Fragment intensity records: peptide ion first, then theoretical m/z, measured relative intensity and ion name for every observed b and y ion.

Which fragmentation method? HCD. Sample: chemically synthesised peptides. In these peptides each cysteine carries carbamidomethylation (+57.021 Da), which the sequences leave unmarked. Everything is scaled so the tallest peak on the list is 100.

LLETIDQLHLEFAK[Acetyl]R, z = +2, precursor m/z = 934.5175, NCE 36
(175.119;26) y1+;
(227.175;57) b2+;
(356.218;12) b3+;
(416.262;11) y3+;
(457.266;17) b4+;
(471.761;13) y7++;
(563.330;32) y4+;
(692.373;36) y5+;
(706.388;5) y11++;
(756.912;6) y12++;
(805.457;51) y6+;
(942.516;100) y7+;
(1055.600;39) y8+;
(1183.658;36) y9+;
(1298.685;57) y10+;
(1411.769;14) y11+;
(1512.817;12) y12+

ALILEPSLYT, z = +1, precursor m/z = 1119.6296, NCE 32
(185.128;33) b2+;
(283.129;16) y2+;
(298.213;100) b3+;
(396.213;5) y3+;
(411.297;26) b4+;
(483.245;3) y4+;
(540.339;15) b5+;
(580.298;73) y5+;
(637.392;1) b6+;
(709.340;2) y6+;
(724.424;6) b7+;
(837.508;2) b8+

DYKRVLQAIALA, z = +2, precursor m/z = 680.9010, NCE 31
(203.139;34) y2+;
(274.176;9) y3+;
(279.098;6) b2+;
(387.260;2) y4+;
(388.227;2) b6++;
(452.256;8) b7++;
(487.775;66) b8++;
(544.317;72) b9++;
(563.294;5) b4+;
(579.835;100) b10++;
(586.356;1) y6+;
(623.388;2) y11++;
(636.377;21) b11++;
(662.362;5) b5+;
(775.446;10) b6+;
(903.505;14) b7+;
(954.609;2) y9+;
(974.542;25) b8+;
(1087.626;26) b9+;
(1158.663;39) b10+

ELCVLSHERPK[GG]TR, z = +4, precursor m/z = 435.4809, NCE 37
(175.119;11) y1+;
(276.167;2) y2+;
(308.182;2) y4++;
(346.525;22) y7+++;
(375.535;13) y8+++;
(386.233;15) y5++;
(413.230;6) y9+++;
(446.253;1) y10+++;
(450.754;23) y6++;
(518.305;1) y3+;
(519.284;32) y7++;
(562.800;100) y8++;
(615.357;20) y4+;
(619.342;100) y9++;
(668.876;16) y10++;
(748.891;4) y11++;
(771.458;1) y5+

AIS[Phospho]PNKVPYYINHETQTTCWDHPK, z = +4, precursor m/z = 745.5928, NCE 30
(147.113;12) y1+;
(185.128;16) b2+;
(244.166;58) y2+;
(352.127;17) b3+;
(381.224;32) y3+;
(421.684;20) y6++;
(444.223;14) b8++;
(472.208;13) y7++;
(496.251;25) y4+;
(682.331;64) y5+;
(691.317;15) b6+;
(730.662;19) y17+++;
(770.336;15) y12++;
(790.386;54) b7+;
(827.357;27) y13++;
(842.361;100) y6+;
(853.901;11) b14++;
(883.899;25) y14++;
(904.424;14) b15++;
(932.414;12) y22+++;
(943.409;41) y7+;
(965.431;53) y15++;
(968.454;20) b16++;
(1044.457;27) y8+;
(1046.963;13) y16++;
(1050.502;14) b9+;
(1095.489;72) y17++

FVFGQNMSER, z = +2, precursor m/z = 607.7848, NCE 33
(175.119;9) y1+;
(247.144;54) b2+;
(304.162;3) y2+;
(382.671;3) y6++;
(391.194;11) y3+;
(484.716;9) y8++;
(522.234;7) y4+;
(534.251;9) y9++;
(636.277;20) y5+;
(764.336;11) y6+;
(821.357;51) y7+;
(968.425;100) y8+;
(1067.494;15) y9+

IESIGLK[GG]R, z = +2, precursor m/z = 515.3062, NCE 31
(175.119;6) y1+;
(243.134;33) b2+;
(330.166;14) b3+;
(350.727;2) y5++;
(394.243;2) y6++;
(417.257;6) y2+;
(458.764;1) y7++;
(530.341;6) y3+;
(587.362;60) y4+;
(700.446;16) y5+;
(787.478;100) y6+;
(916.521;26) y7+

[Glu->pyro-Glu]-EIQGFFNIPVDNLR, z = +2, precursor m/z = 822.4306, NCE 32
(175.119;4) y1+;
(225.123;3) b2+;
(288.203;2) y2+;
(353.182;29) b3+;
(402.246;11) y3+;
(410.203;63) b4+;
(517.273;5) y4+;
(557.272;19) b5+;
(616.341;2) y5+;
(704.340;4) b6+;
(713.394;100) y6+;
(818.383;1) b7+;
(826.478;13) y7+;
(931.467;10) b8+;
(940.521;21) y8+;
(1087.589;27) y9+;
(1234.658;3) y10+;
(1291.679;5) y11+

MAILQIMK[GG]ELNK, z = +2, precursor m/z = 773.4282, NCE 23
(147.113;61) y1+;
(203.085;32) b2+;
(261.156;29) y2+;
(316.169;61) b3+;
(374.240;16) y3+;
(429.253;35) b4+;
(503.282;34) y4+;
(557.312;48) b5+;
(615.847;36) y9++;
(670.396;37) b6+;
(672.389;50) y10++;
(700.375;22) b11++;
(745.420;54) y5+;
(876.461;100) y6+;
(989.545;78) y7+;
(1043.574;31) b8+;
(1117.603;71) y8+;
(1230.688;46) y9+;
(1285.701;24) b10+;
(1399.744;52) b11+

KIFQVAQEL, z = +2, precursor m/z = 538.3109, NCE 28
(132.102;87) y1+;
(242.186;10) b2+;
(259.160;3) b4++;
(261.145;33) y2+;
(308.694;9) b5++;
(344.213;25) b6++;
(389.203;18) y3+;
(389.255;16) b3+;
(408.242;7) b7++;
(460.240;15) y4+;
(472.764;13) b8++;
(517.313;27) b4+;
(559.309;7) y5+;
(616.382;100) b5+;
(687.419;84) b6+;
(815.477;96) b7+;
(834.436;3) y7+;
(944.520;70) b8+

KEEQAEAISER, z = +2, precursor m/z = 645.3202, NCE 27
(175.119;41) y1+;
(258.145;19) b2+;
(304.162;4) y2+;
(387.187;26) b3+;
(391.194;49) y3+;
(452.230;2) y8++;
(504.278;24) y4+;
(515.246;10) b4+;
(516.751;1) y9++;
(575.315;55) y5+;
(586.283;17) b5+;
(704.357;59) y6+;
(715.326;21) b6+;
(775.394;71) y7+;
(786.363;12) b7+;
(899.447;26) b8+;
(903.453;54) y8+;
(986.479;4) b9+;
(1032.496;100) y9+;
(1115.521;19) b10+;
(1161.538;94) y10+

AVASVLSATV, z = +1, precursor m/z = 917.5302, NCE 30
(171.113;31) b2+;
(219.134;19) y2+;
(242.150;52) b3+;
(329.182;100) b4+;
(428.250;54) b5+;
(490.287;21) y5+;
(541.334;27) b6+;
(628.366;19) b7+;
(800.451;19) b9+

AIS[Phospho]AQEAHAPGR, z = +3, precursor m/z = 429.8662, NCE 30
(175.119;31) y1+;
(185.128;28) b2+;
(232.140;6) y2+;
(269.148;16) y5++;
(304.667;15) y6++;
(329.193;100) y3+;
(369.188;16) y7++;
(400.230;91) y4+;
(433.217;21) y8++;
(468.736;25) y9++;
(537.289;67) y5+;
(552.235;22) y10++;
(608.326;53) y6+;
(737.369;57) y7+;
(865.427;5) y8+;
(936.465;3) y9+

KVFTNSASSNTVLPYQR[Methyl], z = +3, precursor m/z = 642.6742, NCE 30
(189.135;4) y1+;
(228.171;2) b2+;
(289.158;22) y4++;
(317.193;2) y2+;
(345.700;6) y5++;
(375.239;2) b3+;
(418.219;1) b8++;
(476.287;1) b4+;
(480.257;7) y3+;
(518.757;1) b10++;
(569.280;17) b11++;
(577.309;100) y4+;
(590.330;1) b5+;
(677.362;2) b6+;
(690.393;59) y5+;
(748.399;5) b7+;
(789.462;16) y6+;
(835.431;6) b8+;
(890.509;5) y7+;
(922.463;5) b9+;
(1004.552;1) y8+;
(1036.506;6) b10+;
(1137.553;9) b11+;
(1236.622;6) b12+;
(1349.706;1) b13+